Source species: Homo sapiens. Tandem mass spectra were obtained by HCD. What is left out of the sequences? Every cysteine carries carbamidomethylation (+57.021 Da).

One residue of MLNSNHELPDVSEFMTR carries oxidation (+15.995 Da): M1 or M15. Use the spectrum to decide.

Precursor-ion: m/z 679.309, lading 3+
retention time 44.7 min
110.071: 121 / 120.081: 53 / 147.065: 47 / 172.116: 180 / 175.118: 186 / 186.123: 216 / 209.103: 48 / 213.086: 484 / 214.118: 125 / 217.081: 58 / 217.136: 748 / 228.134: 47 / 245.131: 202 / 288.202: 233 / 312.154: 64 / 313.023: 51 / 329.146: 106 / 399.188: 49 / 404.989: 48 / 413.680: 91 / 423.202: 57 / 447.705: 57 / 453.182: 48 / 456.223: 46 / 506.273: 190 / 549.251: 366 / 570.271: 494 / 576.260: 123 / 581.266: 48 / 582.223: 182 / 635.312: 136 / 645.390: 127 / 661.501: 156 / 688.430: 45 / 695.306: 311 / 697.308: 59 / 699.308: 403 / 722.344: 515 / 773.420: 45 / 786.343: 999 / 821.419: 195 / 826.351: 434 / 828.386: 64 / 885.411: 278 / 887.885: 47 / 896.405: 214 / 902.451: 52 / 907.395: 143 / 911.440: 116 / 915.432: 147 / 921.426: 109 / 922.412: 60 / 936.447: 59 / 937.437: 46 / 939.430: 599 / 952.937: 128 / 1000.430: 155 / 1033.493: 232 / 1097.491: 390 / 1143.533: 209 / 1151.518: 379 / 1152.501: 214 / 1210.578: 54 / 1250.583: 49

Assigned site M15: MLNSNHELPDVSEFM(ox)TR. Checked against y(4) at 570.271, y(6) at 786.343 and b(8) at 939.430: M15 fits, no fit for M1.

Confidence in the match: 0.99
Peak labels:
175.118,y(1)
423.202,y(3)
570.271,y(4)
699.308,y(5)
786.343,y(6)
885.411,y(7)
1000.430,y(8)
1097.491,y(9)
549.251,y(9)^2
1210.578,y(10)
896.405,y(15)^2
952.937,y(16)^2
245.131,b(2)
697.308,b(6)
826.351,b(7)
413.680,b(7)^2
939.430,b(8)
1151.518,b(10)
576.260,b(10)^2
1250.583,b(11)
506.273,y(4)-CH4SO
635.312,y(5)-CH4SO
722.344,y(6)-CH4SO
821.419,y(7)-CH4SO
936.447,y(8)-CH4SO
1033.493,y(9)-CH4SO
887.885,y(15)-NH3^2
921.426,b(8)-H2O
922.412,b(8)-NH3
217.136,a(2)
911.440,a(8)
213.086,internal PD
217.081,internal SE
228.134,internal LN
312.154,internal PDV
399.188,internal PDVS
453.182,internal NSNH
110.071,imm(H)
120.081,imm(F)